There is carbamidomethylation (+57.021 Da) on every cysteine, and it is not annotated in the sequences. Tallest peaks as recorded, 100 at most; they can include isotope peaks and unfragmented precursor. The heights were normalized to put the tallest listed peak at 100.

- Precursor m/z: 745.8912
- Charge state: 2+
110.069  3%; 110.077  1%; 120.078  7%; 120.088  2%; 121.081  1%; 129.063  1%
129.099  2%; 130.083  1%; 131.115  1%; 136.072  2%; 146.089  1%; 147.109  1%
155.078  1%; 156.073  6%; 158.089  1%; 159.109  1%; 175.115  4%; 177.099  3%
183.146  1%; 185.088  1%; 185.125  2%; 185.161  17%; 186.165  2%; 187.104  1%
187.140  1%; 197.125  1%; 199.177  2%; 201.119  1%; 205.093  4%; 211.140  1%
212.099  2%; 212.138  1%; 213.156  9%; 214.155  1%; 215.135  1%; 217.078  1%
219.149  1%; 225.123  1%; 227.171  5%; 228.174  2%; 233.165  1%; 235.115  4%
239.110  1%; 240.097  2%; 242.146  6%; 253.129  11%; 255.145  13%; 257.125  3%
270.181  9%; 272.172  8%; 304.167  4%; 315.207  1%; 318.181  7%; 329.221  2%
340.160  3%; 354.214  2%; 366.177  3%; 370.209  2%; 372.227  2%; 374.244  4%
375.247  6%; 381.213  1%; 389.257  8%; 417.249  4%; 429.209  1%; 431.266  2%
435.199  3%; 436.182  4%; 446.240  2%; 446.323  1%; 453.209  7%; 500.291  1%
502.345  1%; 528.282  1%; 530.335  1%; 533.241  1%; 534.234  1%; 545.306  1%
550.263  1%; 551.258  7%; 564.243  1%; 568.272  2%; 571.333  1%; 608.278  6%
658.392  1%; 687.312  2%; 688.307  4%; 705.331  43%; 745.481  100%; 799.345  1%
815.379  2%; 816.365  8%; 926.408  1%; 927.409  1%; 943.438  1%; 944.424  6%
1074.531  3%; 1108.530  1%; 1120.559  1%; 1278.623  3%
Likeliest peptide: LVGFLQQPGPNSPH
Assignment confidence: firm, 99%
Competing matches: n/a
PTMs: none | Theoretical neutral mass: 1489.7678 Da | Precursor error: +0.1 ppm | Matched intensity: 36% | Bonds covered: 10 of 13 | Neutral mass: 1489.768 Da | Peptide ends: one end was not made by the enzyme
Fragment matches:
* 253.129 = y2
* 257.125 = int. QQ
* 270.181 = b3
* 304.167 = int. VGF
* 318.181 = int. GFL
* 340.160 = y3
* 366.177 = int. PGPN
* 370.209 = int. LQQ
* 389.257 = a4
* 417.249 = b4
* 446.240 = int. GFLQ
* 453.209 = int. PGPNS
* 530.335 = b5
* 533.241 = y5-H2O
* 534.234 = y5-NH3
* 550.263 = int. PGPNSP
* 551.258 = y5
* 608.278 = y6
* 658.392 = b6
* 688.307 = y7-NH3
* 705.331 = y7
* 815.379 = y8-H2O
* 816.365 = y8-NH3
* 943.438 = y9-H2O
* 944.424 = y9-NH3
* 1074.531 = y10
* 1278.623 = y12

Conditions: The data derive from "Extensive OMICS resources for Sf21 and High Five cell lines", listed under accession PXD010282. The study's record names Spodoptera frugiperda and Trichoplusia ni. The protein sample was treated with trypsin for digestion. Processing: isotope clusters collapsed and converted to charge 1; other peaks left as measured.